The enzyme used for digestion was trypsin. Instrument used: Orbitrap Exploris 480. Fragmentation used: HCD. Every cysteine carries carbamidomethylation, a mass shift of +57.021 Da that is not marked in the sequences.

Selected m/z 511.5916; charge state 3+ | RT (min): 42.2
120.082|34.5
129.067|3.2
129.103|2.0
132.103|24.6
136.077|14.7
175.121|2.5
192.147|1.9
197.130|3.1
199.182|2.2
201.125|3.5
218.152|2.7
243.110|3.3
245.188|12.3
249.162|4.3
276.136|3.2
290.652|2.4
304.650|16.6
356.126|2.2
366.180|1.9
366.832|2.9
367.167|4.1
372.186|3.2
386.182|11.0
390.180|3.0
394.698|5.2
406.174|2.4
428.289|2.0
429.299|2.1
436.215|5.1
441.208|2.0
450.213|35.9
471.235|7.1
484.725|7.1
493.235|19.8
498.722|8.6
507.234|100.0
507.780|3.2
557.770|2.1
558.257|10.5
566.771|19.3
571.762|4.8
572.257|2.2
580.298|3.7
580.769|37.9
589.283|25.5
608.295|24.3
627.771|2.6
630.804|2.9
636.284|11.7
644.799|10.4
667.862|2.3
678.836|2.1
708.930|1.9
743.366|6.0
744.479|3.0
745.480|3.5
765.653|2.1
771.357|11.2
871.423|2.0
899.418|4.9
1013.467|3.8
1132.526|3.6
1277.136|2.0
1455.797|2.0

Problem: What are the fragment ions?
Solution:
- y(1), 132.103
- y(2), 245.188
- b(5), 471.235
- b(6), 608.295
- b(6) 2+, 304.650
- b(7), 771.357
- b(7) 2+, 386.182
- b(8), 899.418
- b(8) 2+, 450.213
- b(9), 1013.467
- b(9) 2+, 507.234
- b(10) 2+, 580.769
- b(11) 2+, 644.799
- b(8)-H2O 2+, 441.208
- b(9)-NH3 2+, 498.722
- b(10)-H2O 2+, 571.762
- b(10)-NH3 2+, 572.257
- b(11)-NH3 2+, 636.284
- a(6), 580.298
- a(7), 743.366
- a(8), 871.423
- internal AG, 129.067
- internal QN, 243.110
- internal FQ, 276.136
- internal QNF, 390.180
- internal YQN, 406.174
- imm. F, 120.082
- imm. Y, 136.077

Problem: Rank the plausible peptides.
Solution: RAGGEHYQNFQLL
Assignment confidence: 0.99

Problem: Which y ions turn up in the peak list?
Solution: y1 and y2.

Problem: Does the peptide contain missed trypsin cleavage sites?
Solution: missed=1; after R1.

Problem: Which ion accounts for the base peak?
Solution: The ion b(9) 2+ gives the peak at m/z 507.234; it corresponds to the first 9 residues (RAGGEHYQN), charge 2+.